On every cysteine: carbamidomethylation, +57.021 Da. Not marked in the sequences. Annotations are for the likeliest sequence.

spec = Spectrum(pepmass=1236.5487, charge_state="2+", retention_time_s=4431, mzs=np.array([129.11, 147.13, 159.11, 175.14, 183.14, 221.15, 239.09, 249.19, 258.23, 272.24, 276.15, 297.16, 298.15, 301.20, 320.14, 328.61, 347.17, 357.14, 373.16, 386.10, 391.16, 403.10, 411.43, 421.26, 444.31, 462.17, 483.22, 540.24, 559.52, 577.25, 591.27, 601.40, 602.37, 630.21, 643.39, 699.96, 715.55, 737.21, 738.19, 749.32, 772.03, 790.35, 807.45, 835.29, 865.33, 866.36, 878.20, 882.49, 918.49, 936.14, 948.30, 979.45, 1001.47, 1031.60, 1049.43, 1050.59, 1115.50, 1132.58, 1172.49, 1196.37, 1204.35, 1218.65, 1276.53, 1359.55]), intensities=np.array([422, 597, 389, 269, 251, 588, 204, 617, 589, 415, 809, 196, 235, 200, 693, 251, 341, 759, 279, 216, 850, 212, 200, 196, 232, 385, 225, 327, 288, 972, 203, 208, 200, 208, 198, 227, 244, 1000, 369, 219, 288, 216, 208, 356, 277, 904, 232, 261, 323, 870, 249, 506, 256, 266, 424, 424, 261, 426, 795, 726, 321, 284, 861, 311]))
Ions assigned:
- 129.11: y1-H2O
- 147.13: y1
- 159.11: imm W
- 221.15: a2
- 249.19: b2
- 276.15: y2
- 320.14: b3
- 373.16: y3-H2O
- 391.16: y3
- 483.22: b4
- 577.25: y4
- 737.21: y5
- 738.19: y5+i
- 807.45: a7
- 835.29: b7
- 866.36: y6
- 979.45: y7
- 1031.60: b9-H2O
- 1049.43: b9
- 1276.53: y10
Peptide call: TFAYTNHTLM(ox)PEALECWDEK
Confidence in the match: firm
Chemical formula: C109H158N26O36S2
Theoretical neutral mass: 2471.0773 Da
Mass error: +2.2 ppm
Bonds covered: 13 of 19
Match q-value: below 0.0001
Measured neutral mass: 2471.083 Da
Stretches of unproven order: T1-F2, T5-H7, T8-L9, P11-A13

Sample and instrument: The peptides result from digestion with trypsin. Acquisition instrument: Orbitrap Fusion Lumos. Fragment tolerance: 0.5 m/z.